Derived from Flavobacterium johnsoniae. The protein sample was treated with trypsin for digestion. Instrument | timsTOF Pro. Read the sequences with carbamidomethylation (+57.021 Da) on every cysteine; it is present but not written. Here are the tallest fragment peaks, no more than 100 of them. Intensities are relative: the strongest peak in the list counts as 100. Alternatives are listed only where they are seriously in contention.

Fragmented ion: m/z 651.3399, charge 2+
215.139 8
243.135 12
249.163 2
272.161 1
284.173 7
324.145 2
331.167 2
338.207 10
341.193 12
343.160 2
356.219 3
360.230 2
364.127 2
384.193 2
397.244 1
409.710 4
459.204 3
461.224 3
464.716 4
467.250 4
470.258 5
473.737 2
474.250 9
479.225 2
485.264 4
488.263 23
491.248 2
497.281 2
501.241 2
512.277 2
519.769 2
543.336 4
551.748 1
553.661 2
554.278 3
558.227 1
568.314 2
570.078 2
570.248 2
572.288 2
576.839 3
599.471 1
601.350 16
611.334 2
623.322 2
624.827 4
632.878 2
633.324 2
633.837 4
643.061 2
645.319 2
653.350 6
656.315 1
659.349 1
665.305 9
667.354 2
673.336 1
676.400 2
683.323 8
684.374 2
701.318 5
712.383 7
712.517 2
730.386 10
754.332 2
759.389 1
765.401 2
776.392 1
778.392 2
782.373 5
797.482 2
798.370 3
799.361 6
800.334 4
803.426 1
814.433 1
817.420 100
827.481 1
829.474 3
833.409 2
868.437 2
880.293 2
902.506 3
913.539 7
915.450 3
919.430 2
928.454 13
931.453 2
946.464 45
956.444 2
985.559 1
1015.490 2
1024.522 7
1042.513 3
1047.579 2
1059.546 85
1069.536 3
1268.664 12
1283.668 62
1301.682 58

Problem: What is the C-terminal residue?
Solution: Lysine (K)

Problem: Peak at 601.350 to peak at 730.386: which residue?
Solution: Delta = 129.036; match: glutamate (E) (residue mass 129.043).

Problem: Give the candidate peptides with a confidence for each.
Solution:
  EILESELFGHK	high

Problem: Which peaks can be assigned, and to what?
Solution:
284.173: y2
341.193: y3
488.263: y4
601.350: y5
730.386: y6
817.420: y7
946.464: y8
473.737: y8++
1059.546: y9
243.135: b2
356.219: b3
485.264: b4
572.288: b5
814.433: b7
712.383: y6-H2O
928.454: y8-H2O
1042.513: y9-NH3
338.207: b3-H2O
467.250: b4-H2O
554.278: b5-H2O
683.323: b6-H2O
215.139: a2
1301.682: precursor

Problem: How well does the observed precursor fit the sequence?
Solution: theoretical_mz=651.3404; error=-0.8 ppm.

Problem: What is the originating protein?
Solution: Sigma-54-dependent Fis family transcriptional regulator (BKM63_11045, A0A1J7BU88), residues 206 to 216 (other genes whose proteins hold it: 1).

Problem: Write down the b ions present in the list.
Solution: b2, b3, b4, b5 and b7.

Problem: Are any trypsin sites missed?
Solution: Zero.